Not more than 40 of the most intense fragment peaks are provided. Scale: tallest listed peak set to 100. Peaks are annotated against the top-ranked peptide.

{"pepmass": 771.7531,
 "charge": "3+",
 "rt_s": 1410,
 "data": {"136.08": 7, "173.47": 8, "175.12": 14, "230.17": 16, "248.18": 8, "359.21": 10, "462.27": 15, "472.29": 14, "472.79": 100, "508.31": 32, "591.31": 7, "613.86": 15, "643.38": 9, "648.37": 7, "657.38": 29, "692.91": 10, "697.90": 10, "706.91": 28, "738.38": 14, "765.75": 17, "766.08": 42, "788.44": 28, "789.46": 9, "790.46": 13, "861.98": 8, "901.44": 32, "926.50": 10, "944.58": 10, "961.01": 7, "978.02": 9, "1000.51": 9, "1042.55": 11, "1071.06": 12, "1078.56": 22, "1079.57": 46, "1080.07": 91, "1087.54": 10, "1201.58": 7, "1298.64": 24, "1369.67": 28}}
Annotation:
ion	m/z
y1 +R	175.12
y4 +SLS	462.27
y5 +E	591.31
y6 +F	738.38
y7 +Y	901.44
y8 +V	1000.51
y9 +S	1087.54
y10 +N	1201.58
y11 +P	1298.64
y12 +A	1369.67
y15(2+) +LK(tmt)D	978.02
b1 +(tmt)-E	359.21
b2 +L	472.29
b4 +K(tmt)D	944.58
b4(2+)	472.79
b5(2+) +A	508.31
b7(2+) +PN	613.86
b8(2+) +S	657.38
b9(2+) +V	706.91
b10(2+) +Y	788.44
b11(2+) +F	861.98
b12(2+) +E	926.50
b8-18(2+)	648.37
b9-18(2+)	697.90
b13-18(2+)	961.01
prec-18(3+)	765.75
prec-17(3+)	766.08
imm. Y	136.08
cleaved tag	230.17
Peptide matches:
- (tmt)-ELK(tmt)DAPNSVYFESLSR (0.99)
Mods: a TMT 6/10/11-plex tag on the N-terminus and a TMT 6/10/11-plex tag on K3
Calculated mass: 2312.2418 Da
Precursor error: -1.9 ppm
Backbone bonds with an ion: 12 of 15
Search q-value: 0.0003
Protein: Band 7 domain-containing protein (CTHT_0019930, G0S372)
Protein's organism: Chaetomium thermophilum
Neutral mass: 2312.237 Da

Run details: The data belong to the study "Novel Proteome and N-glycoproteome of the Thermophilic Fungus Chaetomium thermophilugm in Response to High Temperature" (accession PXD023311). The sample derives from Thermochaetoides thermophila. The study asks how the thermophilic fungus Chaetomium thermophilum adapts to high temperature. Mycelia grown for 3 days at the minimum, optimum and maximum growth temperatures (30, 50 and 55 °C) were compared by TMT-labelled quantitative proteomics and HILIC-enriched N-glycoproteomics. Recorded for this sample: strain: CGMCC 3.17990; material: mycelium; medium: CCM medium; time: 3 days growth; temperature: 30, 50 and 55 °C mixed in one TMT set; fraction: 4. Digestion: trypsin. Instrument: Q Exactive Plus, HCD.